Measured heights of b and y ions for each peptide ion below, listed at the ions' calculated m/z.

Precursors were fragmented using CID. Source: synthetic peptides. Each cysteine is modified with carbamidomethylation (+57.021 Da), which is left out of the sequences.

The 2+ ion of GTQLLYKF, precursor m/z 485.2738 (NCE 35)
159.076(2) "b2"
166.086(52) "y1"
285.668(1) "y4^2"
287.135(9) "b3"
294.181(25) "y2"
342.210(1) "y5^2"
400.219(25) "b4"
402.734(57) "b7^2"
406.239(15) "y6^2"
457.245(38) "y3"
513.303(58) "b5"
570.329(22) "y4"
676.366(74) "b6"
683.413(18) "y5"
804.461(100) "b7"
811.471(8) "y6"
912.519(1) "y7"

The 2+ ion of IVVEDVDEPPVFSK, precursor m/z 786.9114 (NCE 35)
234.145(2) "y2"
312.228(3) "b3"
381.213(33) "y3"
441.271(5) "b4"
480.282(1) "y4"
509.266(1) "y9^2"
556.298(11) "b5"
566.780(1) "y10^2"
577.334(4) "y5"
631.301(1) "y11^2"
655.366(20) "b6"
674.387(100) "y6"
680.835(28) "y12^2"
730.369(2) "y13^2"
770.393(16) "b7"
803.430(16) "y7"
899.436(61) "b8"
918.457(47) "y8"
996.488(3) "b9"
1017.525(13) "y9"
1093.541(1) "b10"
1132.552(21) "y10"
1192.610(44) "b11"
1261.595(15) "y11"
1339.678(13) "b12"
1360.663(14) "y12"
1426.710(4) "b13"
1459.731(1) "y13"

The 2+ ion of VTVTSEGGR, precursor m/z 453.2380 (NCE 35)
175.119(2) "y1"
201.123(36) "b2"
232.140(1) "y2"
253.122(1) "y5^2"
289.162(13) "y3"
300.192(3) "b3"
303.646(1) "y6^2"
353.180(21) "y7^2"
401.239(14) "b4"
403.704(5) "y8^2"
418.204(15) "y4"
488.271(3) "b5"
505.237(38) "y5"
606.284(72) "y6"
617.314(3) "b6"
674.336(1) "b7"
705.353(100) "y7"
731.357(1) "b8"
806.400(8) "y8"